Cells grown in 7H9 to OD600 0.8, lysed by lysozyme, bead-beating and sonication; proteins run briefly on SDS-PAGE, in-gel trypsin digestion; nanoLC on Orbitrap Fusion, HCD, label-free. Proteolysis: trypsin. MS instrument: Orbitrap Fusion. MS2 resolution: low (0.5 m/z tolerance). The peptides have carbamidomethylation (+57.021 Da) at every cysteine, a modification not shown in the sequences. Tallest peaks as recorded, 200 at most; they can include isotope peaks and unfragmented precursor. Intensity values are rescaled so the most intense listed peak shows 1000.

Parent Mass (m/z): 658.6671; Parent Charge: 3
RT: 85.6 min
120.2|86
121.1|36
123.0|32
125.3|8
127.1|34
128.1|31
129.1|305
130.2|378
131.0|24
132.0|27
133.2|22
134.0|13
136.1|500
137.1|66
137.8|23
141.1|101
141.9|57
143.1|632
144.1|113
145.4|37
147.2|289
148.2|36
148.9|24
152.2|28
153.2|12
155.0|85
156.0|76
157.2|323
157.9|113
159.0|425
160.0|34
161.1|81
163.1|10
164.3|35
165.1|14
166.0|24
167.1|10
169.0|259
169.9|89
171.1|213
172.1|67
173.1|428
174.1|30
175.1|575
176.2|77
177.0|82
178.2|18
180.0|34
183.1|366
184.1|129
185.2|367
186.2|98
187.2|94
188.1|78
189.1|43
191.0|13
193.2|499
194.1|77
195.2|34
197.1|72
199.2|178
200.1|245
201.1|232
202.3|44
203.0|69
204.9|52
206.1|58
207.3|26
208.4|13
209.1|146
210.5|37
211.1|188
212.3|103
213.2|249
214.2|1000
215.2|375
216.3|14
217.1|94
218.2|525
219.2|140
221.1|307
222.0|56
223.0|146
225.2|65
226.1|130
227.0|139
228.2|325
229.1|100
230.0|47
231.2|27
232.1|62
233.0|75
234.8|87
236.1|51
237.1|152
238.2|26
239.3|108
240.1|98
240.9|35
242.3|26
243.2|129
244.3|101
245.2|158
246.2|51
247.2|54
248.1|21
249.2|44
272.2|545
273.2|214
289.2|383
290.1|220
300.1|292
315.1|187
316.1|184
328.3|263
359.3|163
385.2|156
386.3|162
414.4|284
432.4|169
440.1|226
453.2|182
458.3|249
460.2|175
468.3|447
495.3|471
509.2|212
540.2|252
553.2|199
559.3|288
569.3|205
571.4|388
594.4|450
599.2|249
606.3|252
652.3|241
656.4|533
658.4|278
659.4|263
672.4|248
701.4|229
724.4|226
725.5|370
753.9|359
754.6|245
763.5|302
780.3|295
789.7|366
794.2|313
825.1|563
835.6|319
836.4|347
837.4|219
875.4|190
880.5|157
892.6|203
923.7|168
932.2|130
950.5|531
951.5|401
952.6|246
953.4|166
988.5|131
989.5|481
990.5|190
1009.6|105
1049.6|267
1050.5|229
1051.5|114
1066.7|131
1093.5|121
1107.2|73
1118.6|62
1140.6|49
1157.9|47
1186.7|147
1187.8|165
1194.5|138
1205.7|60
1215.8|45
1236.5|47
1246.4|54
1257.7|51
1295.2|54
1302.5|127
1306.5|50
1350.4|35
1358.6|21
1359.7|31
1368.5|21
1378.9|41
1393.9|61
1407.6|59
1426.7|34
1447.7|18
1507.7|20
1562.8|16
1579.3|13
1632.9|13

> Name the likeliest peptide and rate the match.
AAALAAGFDHVDYTWIPR
Estimated confidence: high

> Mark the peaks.
* 214.2 = b3
* 143.1 = b2
* 175.1 = y1
* 272.2 = y2
* 950.5 = y7
* 136.1 = imm. Y
* 193.2 = y3^2+
* 159.0 = imm. W
* 951.5 = y7 M+1
* 571.4 = y4
* 157.2 = y1-H2O
* 835.6 = y6
* 1049.6 = y8
* 672.4 = y5
* 385.2 = y3
* 1186.7 = y9
* 120.2 = imm. F

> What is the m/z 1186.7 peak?
What appears at m/z 1186.7 is y9, namely the last 9 residues (HVDYTWIPR), charge 1+.

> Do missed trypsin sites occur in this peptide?
None present.

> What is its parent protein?
Phosphoglycerate mutase (MSMEG_4305, A0R094), residues 99 to 116.